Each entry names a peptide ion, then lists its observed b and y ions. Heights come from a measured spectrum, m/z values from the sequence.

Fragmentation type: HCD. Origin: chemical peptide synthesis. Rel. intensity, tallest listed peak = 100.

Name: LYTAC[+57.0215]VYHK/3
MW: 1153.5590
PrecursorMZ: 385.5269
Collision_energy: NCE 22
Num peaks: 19
147.113 7 y1
224.121 1 y3++
273.655 1 y4++
277.155 10 b2
284.172 8 y2
353.671 13 y5++
378.202 2 b3
389.189 15 y6++
439.713 100 y7++
447.235 14 y3
449.239 1 b4
504.734 1 b8++
521.245 71 y8++
546.303 12 y4
609.270 1 b5
706.334 34 y5
708.339 4 b6
777.371 29 y6
878.419 8 y7

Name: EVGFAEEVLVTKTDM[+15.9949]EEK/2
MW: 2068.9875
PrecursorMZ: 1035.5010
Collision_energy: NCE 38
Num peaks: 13
147.113 39 y1
229.118 100 b2
286.140 97 b3
552.233 47 y4
605.305 25 y10++
633.288 77 b6
762.330 41 b7
768.308 98 y6
861.399 25 b8
896.403 85 y7
997.451 83 y8
1096.519 39 y9
1209.603 79 y10

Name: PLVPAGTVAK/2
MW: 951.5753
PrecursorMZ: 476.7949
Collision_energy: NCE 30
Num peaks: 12
147.113 8 y1
211.144 94 b2
218.150 2 y2
310.213 24 b3
317.218 2 y3
322.192 9 y7++
371.727 3 y8++
475.287 2 y5
546.325 4 y6
643.377 100 y7
742.446 30 y8
855.530 9 y9

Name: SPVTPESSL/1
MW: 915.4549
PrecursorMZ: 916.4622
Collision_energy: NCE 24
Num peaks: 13
185.092 1 b2
284.160 2 b3
306.166 1 y3
385.208 17 b4
435.209 1 y4
482.261 1 b5
532.261 100 y5
611.304 9 b6
633.309 27 y6
698.336 12 b7
732.377 2 y7
785.368 12 b8
829.430 2 y8

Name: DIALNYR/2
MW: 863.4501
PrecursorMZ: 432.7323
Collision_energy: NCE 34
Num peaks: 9
175.119 54 y1
229.118 27 b2
300.155 7 b3
318.677 1 y5++
338.182 9 y2
452.225 20 y3
565.309 28 y4
636.346 100 y5
749.430 1 y6

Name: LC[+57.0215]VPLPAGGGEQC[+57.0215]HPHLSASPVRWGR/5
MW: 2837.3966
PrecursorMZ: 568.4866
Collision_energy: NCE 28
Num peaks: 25
175.119 2 y1
274.122 18 b2
373.190 22 b3
454.918 5 y12+++
470.243 15 b4
500.604 1 y13+++
508.275 4 y9++
553.948 3 y14+++
583.327 44 b5
596.634 5 y15+++
633.347 2 y11++
639.648 3 y16+++
658.655 11 y17+++
677.662 21 y18+++
681.873 22 y12++
696.670 100 y19+++
720.349 52 y20+++
750.403 6 y13++
751.417 3 b7
752.700 45 y21+++
790.394 1 y22+++
830.418 4 y14++
894.447 3 y15++
1044.501 2 y19++
1080.019 1 y20++

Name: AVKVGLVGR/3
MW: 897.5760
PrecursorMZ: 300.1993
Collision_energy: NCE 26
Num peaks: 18
166.108 10 y3++
171.113 11 b2
175.119 17 y1
222.650 1 y4++
232.140 98 y2
284.694 1 b6++
299.208 3 b3
300.695 4 y6++
331.209 100 y3
364.742 59 y7++
398.276 18 b4
414.277 11 y8++
444.293 7 y4
455.298 21 b5
501.314 67 y5
568.382 11 b6
600.383 65 y6
728.478 2 y7

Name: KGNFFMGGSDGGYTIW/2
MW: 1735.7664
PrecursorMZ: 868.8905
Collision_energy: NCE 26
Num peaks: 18
205.097 100 y1
318.181 80 y2
419.229 7 y3
447.235 8 b4
578.248 12 b12++
594.303 24 b5
659.780 20 b13++
710.304 59 b14++
725.344 39 b6
782.365 13 b7
839.387 10 b8
926.419 8 b9
1041.446 19 b10
1098.467 14 b11
1155.489 37 b12
1318.552 40 b13
1419.600 87 b14
1532.684 36 b15

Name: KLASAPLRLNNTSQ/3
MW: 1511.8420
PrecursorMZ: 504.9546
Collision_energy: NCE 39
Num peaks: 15
147.076 100 y1
234.108 26 y2
242.186 8 b2
313.223 7 b3
400.255 4 b4
419.269 5 b8++
471.293 13 b5
475.811 2 b9++
532.832 16 b10++
589.854 9 b11++
640.378 2 b12++
681.429 3 b7
683.894 1 b13++
837.531 1 b8
1064.657 1 b10

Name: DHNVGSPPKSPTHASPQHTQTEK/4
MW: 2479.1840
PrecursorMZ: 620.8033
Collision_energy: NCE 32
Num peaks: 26
147.113 18 y1
253.093 100 b2
367.136 38 b3
421.874 12 y11+++
452.221 22 b13+++
466.204 32 b4
484.743 29 y8++
487.908 20 y13+++
528.259 14 y9++
606.309 21 y5
609.299 15 b12++
610.258 33 b6
624.318 50 y17+++
632.307 16 y11++
705.359 17 y20+++
731.358 29 y13++
743.368 39 y6
743.373 39 y21+++
756.863 14 b15++
774.874 34 y14++
838.921 16 y15++
887.448 32 y16++
935.974 30 y17++
968.480 38 y8
1008.001 14 y19++
1055.512 22 y9

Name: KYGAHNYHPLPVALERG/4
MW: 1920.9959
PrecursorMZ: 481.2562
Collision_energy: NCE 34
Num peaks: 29
232.140 8 y2
237.637 2 y4++
279.145 2 b5++
292.166 1 b2
324.488 4 b8+++
336.167 2 b6++
356.839 3 b9+++
361.183 19 y3
371.216 44 y7++
394.533 6 b10+++
417.698 1 b7++
420.224 1 b4
426.884 1 b11+++
474.267 33 y4
486.228 76 b8++
534.754 23 b9++
545.304 100 y5
557.283 2 b5
591.296 35 b10++
639.823 2 b11++
644.373 24 y6
671.326 2 b6
689.357 4 b12++
724.875 1 b13++
741.425 51 y7
834.389 6 b7
951.562 1 y9
971.448 8 b8
1181.585 1 b10